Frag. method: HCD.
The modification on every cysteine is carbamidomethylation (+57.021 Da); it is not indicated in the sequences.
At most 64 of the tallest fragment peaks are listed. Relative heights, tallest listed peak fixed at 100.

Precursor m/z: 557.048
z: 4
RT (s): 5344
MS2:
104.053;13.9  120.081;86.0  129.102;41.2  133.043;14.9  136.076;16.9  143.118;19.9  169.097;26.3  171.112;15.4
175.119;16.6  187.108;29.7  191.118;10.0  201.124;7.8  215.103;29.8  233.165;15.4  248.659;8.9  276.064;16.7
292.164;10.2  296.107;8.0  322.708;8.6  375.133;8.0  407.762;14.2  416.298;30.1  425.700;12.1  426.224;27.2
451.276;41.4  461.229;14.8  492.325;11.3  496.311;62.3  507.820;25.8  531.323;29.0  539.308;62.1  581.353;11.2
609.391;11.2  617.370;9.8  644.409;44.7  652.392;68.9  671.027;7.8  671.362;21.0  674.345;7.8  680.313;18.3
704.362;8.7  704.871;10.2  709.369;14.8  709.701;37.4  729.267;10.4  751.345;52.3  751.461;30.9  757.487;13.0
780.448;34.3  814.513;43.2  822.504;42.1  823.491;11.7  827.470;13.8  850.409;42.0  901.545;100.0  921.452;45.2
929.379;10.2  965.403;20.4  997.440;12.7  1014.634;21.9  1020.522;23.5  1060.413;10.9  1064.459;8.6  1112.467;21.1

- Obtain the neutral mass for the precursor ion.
  2224.163 Da. Working: subtract the proton mass 1.00728 from the m/z, then multiply by 4.

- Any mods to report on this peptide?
  None.

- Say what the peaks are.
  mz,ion
120.08,imm F
133.04,imm C(cam)
136.08,imm Y
143.12,internal-GL-CO
171.11,internal-GL
175.12,y1
187.11,a2
201.12,internal-IS
215.10,b2
276.06,internal-DC
292.16,internal-YK
322.71,y5²⁺
375.13,b3
407.76,y7²⁺
416.30,y3
451.28,y8²⁺
507.82,y9²⁺
531.32,y4
581.35,y10²⁺
644.41,y5
671.03,y17³⁺
709.37,y18³⁺
757.49,y6
780.45,y14²⁺
814.51,y7
901.55,y8
1014.63,y9

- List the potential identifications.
  1. VDCYKPTEAFISGLLDKIR: 99%